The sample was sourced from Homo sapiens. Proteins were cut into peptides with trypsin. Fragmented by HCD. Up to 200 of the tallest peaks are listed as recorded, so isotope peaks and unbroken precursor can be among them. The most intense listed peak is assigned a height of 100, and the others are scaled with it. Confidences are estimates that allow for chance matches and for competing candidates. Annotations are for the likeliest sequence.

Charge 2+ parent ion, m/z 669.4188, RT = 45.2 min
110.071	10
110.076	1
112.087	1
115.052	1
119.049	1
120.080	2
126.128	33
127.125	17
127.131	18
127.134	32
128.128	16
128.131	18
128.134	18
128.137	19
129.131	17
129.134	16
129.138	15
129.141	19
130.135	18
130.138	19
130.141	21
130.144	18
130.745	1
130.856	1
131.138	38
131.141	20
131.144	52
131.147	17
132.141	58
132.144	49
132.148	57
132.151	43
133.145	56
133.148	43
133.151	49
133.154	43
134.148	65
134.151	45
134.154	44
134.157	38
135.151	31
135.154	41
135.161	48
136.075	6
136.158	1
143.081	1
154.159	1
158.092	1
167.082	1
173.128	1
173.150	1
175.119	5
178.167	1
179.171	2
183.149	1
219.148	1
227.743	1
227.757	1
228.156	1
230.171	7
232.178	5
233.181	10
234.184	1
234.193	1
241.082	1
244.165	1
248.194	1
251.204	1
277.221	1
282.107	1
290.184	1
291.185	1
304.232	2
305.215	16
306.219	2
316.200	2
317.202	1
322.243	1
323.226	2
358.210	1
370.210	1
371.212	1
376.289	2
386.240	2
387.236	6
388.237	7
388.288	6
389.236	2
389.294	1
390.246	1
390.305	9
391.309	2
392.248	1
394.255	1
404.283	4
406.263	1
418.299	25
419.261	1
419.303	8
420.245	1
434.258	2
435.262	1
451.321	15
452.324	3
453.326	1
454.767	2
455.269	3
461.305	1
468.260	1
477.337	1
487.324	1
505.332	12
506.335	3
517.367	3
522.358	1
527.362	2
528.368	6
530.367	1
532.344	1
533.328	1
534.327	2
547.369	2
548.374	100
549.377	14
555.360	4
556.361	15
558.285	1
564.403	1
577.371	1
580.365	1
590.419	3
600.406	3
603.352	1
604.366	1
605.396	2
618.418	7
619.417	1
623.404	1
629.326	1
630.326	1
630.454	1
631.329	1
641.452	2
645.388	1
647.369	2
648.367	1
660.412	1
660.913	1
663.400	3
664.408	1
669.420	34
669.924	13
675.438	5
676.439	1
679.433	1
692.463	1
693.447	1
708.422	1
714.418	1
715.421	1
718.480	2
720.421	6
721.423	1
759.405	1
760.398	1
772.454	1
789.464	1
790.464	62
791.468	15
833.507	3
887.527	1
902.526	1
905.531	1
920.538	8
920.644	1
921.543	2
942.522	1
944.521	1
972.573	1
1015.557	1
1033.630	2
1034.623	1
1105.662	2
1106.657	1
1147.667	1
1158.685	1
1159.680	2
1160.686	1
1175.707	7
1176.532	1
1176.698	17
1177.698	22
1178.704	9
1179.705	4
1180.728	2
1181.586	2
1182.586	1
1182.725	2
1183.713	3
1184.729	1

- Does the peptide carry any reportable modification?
  Yes. On the peptide: a TMTpro tag on the N-terminus and a TMTpro tag on K7.

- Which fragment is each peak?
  [(126.128, "tag reporter"), (127.125, "tag reporter"), (127.131, "tag reporter"), (127.134, "tag reporter"), (128.128, "tag reporter"), (128.131, "tag reporter"), (128.134, "tag reporter"), (128.137, "tag reporter"), (129.131, "tag reporter"), (129.134, "tag reporter"), (129.138, "tag reporter"), (129.141, "tag reporter"), (130.135, "tag reporter"), (130.138, "tag reporter"), (130.141, "tag reporter"), (130.144, "tag reporter"), (131.138, "tag reporter"), (131.141, "tag reporter"), (131.144, "tag reporter"), (131.147, "tag reporter"), (132.141, "tag reporter"), (132.144, "tag reporter"), (132.148, "tag reporter"), (132.151, "tag reporter"), (133.145, "tag reporter"), (133.148, "tag reporter"), (133.151, "tag reporter"), (133.154, "tag reporter"), (134.148, "tag reporter"), (134.151, "tag reporter"), (134.154, "tag reporter"), (134.157, "tag reporter"), (135.151, "tag reporter"), (135.154, "tag reporter"), (135.161, "tag reporter"), (136.158, "tag reporter M+1"), (305.215, "cleaved tag"), (306.219, "cleaved tag M+1"), (390.305, "a1+"), (391.309, "a1+ M+1"), (418.299, "b1+"), (419.303, "b1+ M+1"), (451.321, "y1+"), (452.324, "y1+ M+1"), (453.326, "y1+ M+2"), (477.337, "a2+"), (487.324, "b2-H2O+"), (505.332, "b2+"), (506.335, "b2+ M+1"), (530.367, "y2-H2O+"), (548.374, "y2+"), (549.377, "y2+ M+1"), (590.419, "a3+"), (600.406, "b3-H2O+"), (618.418, "b3+"), (619.417, "b3+ M+1"), (645.388, "y3-H2O+"), (660.412, "parent-H2O++"), (660.913, "parent-H2O++ M+1"), (663.400, "y3+"), (664.408, "y3+ M+1"), (669.420, "parent++"), (669.924, "parent++ M+1"), (675.438, "b4+"), (676.439, "b4+ M+1"), (720.421, "y4+"), (721.423, "y4+ M+1"), (772.454, "b5-H2O+"), (790.464, "b5+"), (791.468, "b5+ M+1"), (833.507, "y5+"), (902.526, "y6-H2O+"), (920.538, "y6+"), (921.543, "y6+ M+1")]

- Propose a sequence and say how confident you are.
  [+304.2071]-LSLGDPK[+304.2071]
Posterior probability: 0.99
Next best: none

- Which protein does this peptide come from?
  Insulin receptor substrate 1 (IRS1, P35568), residues 861 to 867.

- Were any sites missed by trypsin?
  Missed cleavages: none.